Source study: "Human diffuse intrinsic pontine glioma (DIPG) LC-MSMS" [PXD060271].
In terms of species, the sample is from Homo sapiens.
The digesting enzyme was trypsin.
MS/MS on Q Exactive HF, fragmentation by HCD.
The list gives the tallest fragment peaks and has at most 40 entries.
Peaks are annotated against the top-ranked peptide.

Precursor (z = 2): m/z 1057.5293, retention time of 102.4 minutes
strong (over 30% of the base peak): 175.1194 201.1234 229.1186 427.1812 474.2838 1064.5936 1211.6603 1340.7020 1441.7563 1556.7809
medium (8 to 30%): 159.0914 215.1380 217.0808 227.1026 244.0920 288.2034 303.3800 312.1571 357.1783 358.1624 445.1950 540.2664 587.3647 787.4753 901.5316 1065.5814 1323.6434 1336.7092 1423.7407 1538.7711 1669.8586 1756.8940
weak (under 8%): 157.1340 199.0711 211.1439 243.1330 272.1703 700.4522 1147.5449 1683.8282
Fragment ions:
- 159.0914: W immonium
- 175.1194: y1
- 199.0711: internal ES-H2O
- 201.1234: a2
- 215.1380: internal LE-CO
- 217.0808: internal ES
- 229.1186: b2
- 243.1330: internal LE
- 288.2034: y2
- 358.1624: b3
- 427.1812: b4-H2O
- 445.1950: b4
- 474.2838: y3
- 540.2664: b5-H2O
- 587.3647: y4
- 700.4522: y5
- 787.4753: y6
- 901.5316: y7
- 1064.5936: y8
- 1211.6603: y9
- 1340.7020: y10
- 1423.7407: y11-H2O
- 1441.7563: y11
- 1538.7711: y12-H2O
- 1556.7809: y12
- 1669.8586: y13
- 1756.8940: y14
Rank 1: DLESIDTEFYNSLIWIR
Conf.: secure
Alternatives: -
PTMs: none | Theoretical neutral mass: 2113.0368 Da | Precursor error: +3.4 ppm | Taxon: Homo sapiens | Residues the ladder does not order: D1-L2